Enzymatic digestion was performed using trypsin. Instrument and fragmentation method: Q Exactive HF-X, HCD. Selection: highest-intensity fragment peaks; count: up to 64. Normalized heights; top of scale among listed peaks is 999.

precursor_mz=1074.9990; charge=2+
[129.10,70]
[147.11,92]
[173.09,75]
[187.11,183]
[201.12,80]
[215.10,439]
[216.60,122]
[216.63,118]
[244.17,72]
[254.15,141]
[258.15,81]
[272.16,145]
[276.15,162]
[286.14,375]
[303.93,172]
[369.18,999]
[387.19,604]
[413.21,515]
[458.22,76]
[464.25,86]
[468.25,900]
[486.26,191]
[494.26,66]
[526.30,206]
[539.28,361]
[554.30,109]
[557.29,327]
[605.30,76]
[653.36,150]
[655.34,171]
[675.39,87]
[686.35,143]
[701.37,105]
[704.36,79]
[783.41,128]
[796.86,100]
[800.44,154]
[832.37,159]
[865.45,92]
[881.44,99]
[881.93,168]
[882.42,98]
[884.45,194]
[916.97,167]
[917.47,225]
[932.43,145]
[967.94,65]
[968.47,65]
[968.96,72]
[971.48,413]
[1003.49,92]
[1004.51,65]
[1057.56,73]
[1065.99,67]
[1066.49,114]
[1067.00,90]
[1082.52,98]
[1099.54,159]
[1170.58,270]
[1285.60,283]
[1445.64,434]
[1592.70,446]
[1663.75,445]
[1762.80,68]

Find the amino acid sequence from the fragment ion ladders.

Precursor neutral mass is 2147.983 Da (m/z 1074.9990, charge state 2+).

y ladder from the C-terminus, baseline water + proton = 19.018:
y1 147.11: +128.09 = K
y2 276.15: +129.04 = E
y3 413.21: +137.06 = H
y4 526.30: +113.09 = L/I
y5 655.34: +129.04 = E
y6 783.41: +128.07 = Q
y7 884.45: +101.04 = T
y8 971.48: +87.03 = S
y9 1099.54: +128.06 = Q
y10 1170.58: +71.04 = A
y11 1285.60: +115.02 = D
y12 1445.64: +160.04 = C(+57.02)
y13 1592.70: +147.06 = F
y14 1663.75: +71.05 = A
y15 1762.80: +99.05 = V
MH+ - last y ion: 386.19 = a gap, left open

Reading the b ions from the N-terminus, with a proton (1.007) as the start:
b2 215.10: +214.09 = perhaps D + V (order unknown)
b3 286.14: +71.04 = A
b4 387.19: +101.05 = T
b5 486.26: +99.07 = V
b6 557.29: +71.03 = A
b7 704.36: +147.07 = F

Reading, N- to C-terminus: <gap 214.09>ATVAFC[Carbamidomethyl]DAQSTQELHEK (unresolved stretches are given as masses). Read L as L or I.

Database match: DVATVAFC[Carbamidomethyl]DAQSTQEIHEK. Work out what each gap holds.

- DV: calculated 214.095, observed 214.09
Calculated mass 2147.979 Da; observed 2147.983 Da.

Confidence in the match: 99%
Fragment matches: {"y1-H2O": 129.10, "y1": 147.11, "internal AT": 173.09, "a2": 187.11, "internal TV": 201.12, "b2": 215.10, "internal VAT-H2O": 254.15, "a3": 258.15, "internal VAT": 272.16, "y2": 276.15, "b3": 286.14, "b4-H2O": 369.18, "b4": 387.19, "y3": 413.21, "b5-H2O": 468.25, "b5": 486.26, "y4": 526.30, "b6-H2O": 539.28, "b6": 557.29, "y5": 655.34, "b7-H2O": 686.35, "b7": 704.36, "y6": 783.41, "y13 2+": 796.86, "y14 2+": 832.37, "y7": 884.45, "y16 2+": 932.43, "y8": 971.48, "precursor-H2O 2+": 1065.99, "precursor-NH3 2+": 1066.49, "y9-NH3": 1082.52, "y9": 1099.54, "y10": 1170.58, "y11": 1285.60, "y12": 1445.64, "y13": 1592.70, "y14": 1663.75, "y15": 1762.80}